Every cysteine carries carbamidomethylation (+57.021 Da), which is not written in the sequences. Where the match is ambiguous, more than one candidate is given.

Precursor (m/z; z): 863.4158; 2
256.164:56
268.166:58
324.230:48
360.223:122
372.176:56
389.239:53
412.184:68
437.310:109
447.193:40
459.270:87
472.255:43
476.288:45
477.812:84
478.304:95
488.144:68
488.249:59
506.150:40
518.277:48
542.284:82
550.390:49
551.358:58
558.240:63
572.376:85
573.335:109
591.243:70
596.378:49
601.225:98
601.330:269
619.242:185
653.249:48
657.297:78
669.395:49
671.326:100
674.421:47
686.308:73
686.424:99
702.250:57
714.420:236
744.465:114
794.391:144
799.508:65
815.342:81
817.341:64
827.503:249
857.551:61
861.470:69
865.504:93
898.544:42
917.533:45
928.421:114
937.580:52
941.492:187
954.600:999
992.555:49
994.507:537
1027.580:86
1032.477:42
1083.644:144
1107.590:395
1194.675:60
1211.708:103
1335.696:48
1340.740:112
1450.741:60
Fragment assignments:
389.239  y3 +LEK
518.277  y4 +E
794.391  y6 +FE
994.507  y8 +SI
1107.590  y9 +L
1335.696  y11 +DI
1450.741  y12 +D
506.150  b5
619.242  b6 +I
488.144  b5-H2O
601.225  b6-H2O
591.243  a6
372.176  int(EEL)
Top hit: GSMDDILSIFEELEK (prob. 99%)
Modified residues: none
Chemical formula: C75H120N16O28S
Calculated mass: 1724.8179 Da
Precursor error: -0.5 ppm
Explained intensity: 25%
Backbone bonds with an ion: 8 of 14
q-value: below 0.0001
Precursor neutral mass: 1724.817 Da
Stretches of unproven order: G1-M3, S8-I9, F10-E11, L13-K15

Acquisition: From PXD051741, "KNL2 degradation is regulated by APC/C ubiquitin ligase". Source species: Arabidopsis thaliana. Cleaved with trypsin. Which instrument? maXis.